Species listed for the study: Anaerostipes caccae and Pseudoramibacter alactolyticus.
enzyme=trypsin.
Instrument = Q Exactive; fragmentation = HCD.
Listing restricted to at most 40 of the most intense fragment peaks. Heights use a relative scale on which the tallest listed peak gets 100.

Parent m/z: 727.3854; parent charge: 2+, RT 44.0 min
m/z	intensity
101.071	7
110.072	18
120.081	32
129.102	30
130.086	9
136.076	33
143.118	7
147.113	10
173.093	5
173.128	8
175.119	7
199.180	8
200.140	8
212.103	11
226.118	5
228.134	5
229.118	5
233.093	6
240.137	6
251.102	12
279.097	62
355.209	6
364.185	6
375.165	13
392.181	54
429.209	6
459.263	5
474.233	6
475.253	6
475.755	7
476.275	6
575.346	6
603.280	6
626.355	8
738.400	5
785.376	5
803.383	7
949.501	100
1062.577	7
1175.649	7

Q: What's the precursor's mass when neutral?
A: Neutral mass = 2 × (m/z − 1.00728) = 1452.756 Da.

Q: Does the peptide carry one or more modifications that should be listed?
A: No modification to report.

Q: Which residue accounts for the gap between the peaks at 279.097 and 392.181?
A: The spacing comes out at 113.084. That corresponds to leucine or isoleucine (L/I), residue mass 113.084.

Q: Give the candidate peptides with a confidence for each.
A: YDLIPNYVETVK (almost certain)

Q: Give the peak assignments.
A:
949.501 → y8
279.097 → b2
392.181 → b3
136.076 → imm. Y
129.102 → y1-H2O
375.165 → int. PNY
251.102 → a2
212.103 → int. PN
147.113 → y1
130.086 → y1-NH3
1175.649 → y10
1062.577 → y9
364.185 → a3
474.233 → int. PNYV
575.346 → y5
603.280 → int. PNYVE
475.253 → y8 2+
476.275 → y4
738.400 → y6
229.118 → int. DL

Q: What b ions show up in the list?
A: b2 and b3.

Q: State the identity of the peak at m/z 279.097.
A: What appears at m/z 279.097 is b2, namely the first 2 residues (YD), charge 1+.